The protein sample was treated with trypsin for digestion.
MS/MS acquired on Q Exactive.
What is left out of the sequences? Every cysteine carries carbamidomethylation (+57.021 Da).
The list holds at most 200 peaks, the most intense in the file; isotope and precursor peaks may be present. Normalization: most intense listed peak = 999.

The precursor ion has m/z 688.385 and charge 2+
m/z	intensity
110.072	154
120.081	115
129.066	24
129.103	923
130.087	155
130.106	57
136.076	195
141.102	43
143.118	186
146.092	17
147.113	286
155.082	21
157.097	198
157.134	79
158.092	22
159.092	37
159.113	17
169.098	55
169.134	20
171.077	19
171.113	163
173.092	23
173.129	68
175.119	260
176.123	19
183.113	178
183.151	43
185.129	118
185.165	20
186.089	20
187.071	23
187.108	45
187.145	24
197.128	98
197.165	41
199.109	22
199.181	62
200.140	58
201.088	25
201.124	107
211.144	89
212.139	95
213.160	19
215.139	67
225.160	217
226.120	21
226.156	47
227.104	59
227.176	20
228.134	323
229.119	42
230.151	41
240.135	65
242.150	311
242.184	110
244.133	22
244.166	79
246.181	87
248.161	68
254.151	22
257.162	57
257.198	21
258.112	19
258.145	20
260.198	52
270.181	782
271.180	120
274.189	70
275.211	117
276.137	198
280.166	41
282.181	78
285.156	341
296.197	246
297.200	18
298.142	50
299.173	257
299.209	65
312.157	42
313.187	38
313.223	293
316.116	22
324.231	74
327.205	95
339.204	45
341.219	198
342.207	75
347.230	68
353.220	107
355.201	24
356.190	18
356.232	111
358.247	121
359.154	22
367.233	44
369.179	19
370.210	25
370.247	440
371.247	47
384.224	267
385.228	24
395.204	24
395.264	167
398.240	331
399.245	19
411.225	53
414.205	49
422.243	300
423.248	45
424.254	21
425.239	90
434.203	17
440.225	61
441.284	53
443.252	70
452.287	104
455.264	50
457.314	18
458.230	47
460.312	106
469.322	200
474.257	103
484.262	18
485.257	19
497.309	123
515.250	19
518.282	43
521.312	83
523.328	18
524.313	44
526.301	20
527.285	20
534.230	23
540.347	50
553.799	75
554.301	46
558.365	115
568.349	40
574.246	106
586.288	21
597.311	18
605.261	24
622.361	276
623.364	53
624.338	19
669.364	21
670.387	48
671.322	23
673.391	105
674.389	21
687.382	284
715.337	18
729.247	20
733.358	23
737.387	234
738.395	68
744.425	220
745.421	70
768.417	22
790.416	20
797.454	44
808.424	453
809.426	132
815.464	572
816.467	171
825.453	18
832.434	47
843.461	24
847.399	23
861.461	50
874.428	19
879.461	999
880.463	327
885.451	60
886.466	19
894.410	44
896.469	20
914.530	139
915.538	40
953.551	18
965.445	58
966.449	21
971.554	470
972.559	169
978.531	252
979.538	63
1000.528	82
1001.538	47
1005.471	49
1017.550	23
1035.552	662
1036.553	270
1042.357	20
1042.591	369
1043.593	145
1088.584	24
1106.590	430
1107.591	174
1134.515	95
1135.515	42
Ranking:
  VGIAGVAADTVM[Oxidation]KK (99%)
Elemental formula: C59H106N16O19S
Calculated mass: 1374.7541 Da
Share of listed intensity explained: 64%
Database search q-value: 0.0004
Precursor neutral mass: 1374.755 Da
Order not shown by the fragments: V1-G2
Fragment assignments: int(AG) 129.07; a2 129.10; y1-NH3 130.09; a2 13C 130.11; int(GI-CO) 143.12; y1 147.11; b2 157.10; int(IA-CO) 157.13; int(GI) 171.11; int(TV-CO) 173.13; int(TV-H2O) 183.11; int(IA) 185.13; int(AD) 187.07; int(TV) 201.12; int(AGV) 228.13; int(GIA) 242.15; a3 242.18; y2-H2O 257.20; b3 270.18; y2 275.21; int(M[Oxidation]K) 276.14; int(GIAG) 299.17; a4 313.22; b4 341.22; y3-CH4SO 358.25; a5 370.25; a5 13C 371.25; b5 398.24; b5 13C 399.25; y3 422.24; y3 13C 423.25; y3 13C2 424.25; y4-CH4SO 457.31; b6 497.31; y10^2+ 518.28; y4 521.31; a7 540.35; y11^2+ 553.80; y11^2+ 13C 554.30; y5-CH4SO 558.37; b7 568.35; y5 622.36; y5 13C 623.36; y6-CH4SO 673.39; y6-CH4SO 13C 674.39; y6 737.39; y6 13C 738.40; y7-CH4SO 744.43; y7-H2O 790.42; y7 808.42; y7 13C 809.43; y8-CH4SO 815.46; y8-CH4SO 13C 816.47; y8 879.46; y8 13C 880.46; y9-CH4SO 914.53; y9-CH4SO 13C 915.54; y10-CH4SO 971.55; y10-CH4SO 13C 972.56; y9 978.53; y9 13C 979.54; y10-H2O 1017.55; y10 1035.55; y10 13C 1036.55; y11-CH4SO 1042.59; y11-CH4SO 13C 1043.59; y11-H2O 1088.58; y11 1106.59; y11 13C 1107.59